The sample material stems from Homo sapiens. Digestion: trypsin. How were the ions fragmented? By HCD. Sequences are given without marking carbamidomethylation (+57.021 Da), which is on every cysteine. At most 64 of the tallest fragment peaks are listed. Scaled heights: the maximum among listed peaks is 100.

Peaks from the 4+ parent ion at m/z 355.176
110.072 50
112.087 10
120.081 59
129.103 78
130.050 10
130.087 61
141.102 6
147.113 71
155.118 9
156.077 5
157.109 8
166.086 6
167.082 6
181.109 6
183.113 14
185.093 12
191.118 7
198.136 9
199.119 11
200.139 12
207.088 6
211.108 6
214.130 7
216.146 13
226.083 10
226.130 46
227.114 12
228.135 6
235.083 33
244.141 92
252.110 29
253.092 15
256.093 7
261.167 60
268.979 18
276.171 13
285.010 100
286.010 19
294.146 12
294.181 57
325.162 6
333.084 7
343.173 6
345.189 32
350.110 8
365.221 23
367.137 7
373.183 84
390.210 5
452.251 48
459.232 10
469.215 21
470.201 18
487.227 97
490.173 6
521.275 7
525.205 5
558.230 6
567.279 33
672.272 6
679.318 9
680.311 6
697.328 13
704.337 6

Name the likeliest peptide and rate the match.
RSENINHN[+0.9840]SAFK
ID confidence: 99%

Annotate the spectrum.
487.23: b4, 244.14: b2, 373.18: b3, 129.10: y1-H2O, 147.11: y1, 130.09: y1-NH3, 120.08: imm F, 294.18: y2, 110.07: imm H, 452.25: y4, 226.13: b2-H2O, 567.28: y5, 345.19: a3, 252.11: internal-NH, 365.22: y3, 469.22: b4-H2O, 470.20: b4-NH3, 253.09: internal-HN[+0.9840], 183.11: y3^2, 697.33: b6-NH3, 216.15: a2, 276.17: y2-H2O, 227.11: b2-NH3, 200.14: internal-NI-CO, 459.23: a4, 112.09: imm R-NH3, 367.14: internal-NHN[+0.9840], 704.34: y6, 228.14: internal-NI

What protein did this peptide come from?
Complement component C6 (C6, P13671), residues 289 to 300.

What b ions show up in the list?
b2, b3 and b4.